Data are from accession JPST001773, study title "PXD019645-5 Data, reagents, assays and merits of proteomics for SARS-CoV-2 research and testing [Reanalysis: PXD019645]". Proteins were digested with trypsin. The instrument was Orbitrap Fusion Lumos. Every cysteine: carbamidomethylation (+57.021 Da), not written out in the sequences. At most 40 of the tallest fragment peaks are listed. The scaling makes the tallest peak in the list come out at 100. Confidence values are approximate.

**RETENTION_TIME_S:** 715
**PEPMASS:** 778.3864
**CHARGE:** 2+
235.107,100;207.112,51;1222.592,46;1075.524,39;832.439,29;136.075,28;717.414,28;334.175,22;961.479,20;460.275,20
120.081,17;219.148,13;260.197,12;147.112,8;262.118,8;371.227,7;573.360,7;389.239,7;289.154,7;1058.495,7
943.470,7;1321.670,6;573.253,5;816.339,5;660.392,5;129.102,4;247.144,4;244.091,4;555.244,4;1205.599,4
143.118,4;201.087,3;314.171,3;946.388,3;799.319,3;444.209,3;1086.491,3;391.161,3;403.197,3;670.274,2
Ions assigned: 120.08 imm(F), 129.10 y1-H2O, 136.08 imm(Y), 147.11 y1, 201.09 internal AE, 207.11 a2, 219.15 internal VF-CO, 235.11 b2, 244.09 internal NE, 247.14 internal VF, 260.20 y2, 262.12 internal FN, 314.17 internal LAE, 334.18 b3, 371.23 y3-H2O, 389.24 y3, 391.16 internal FNE, 460.28 y4, 573.36 y5, 660.39 y6, 717.41 y7, 832.44 y8, 943.47 y9-H2O, 961.48 y9, 1058.50 y10-NH3, 1075.52 y10, 1222.59 y11, 1321.67 y12
Best candidate: YAVFNEDGSLAELK [high]
Modified residues: none
Chemical formula: C70H106N16O24
Error: +1.1 ppm
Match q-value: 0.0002
Precursor neutral mass: 1554.758 Da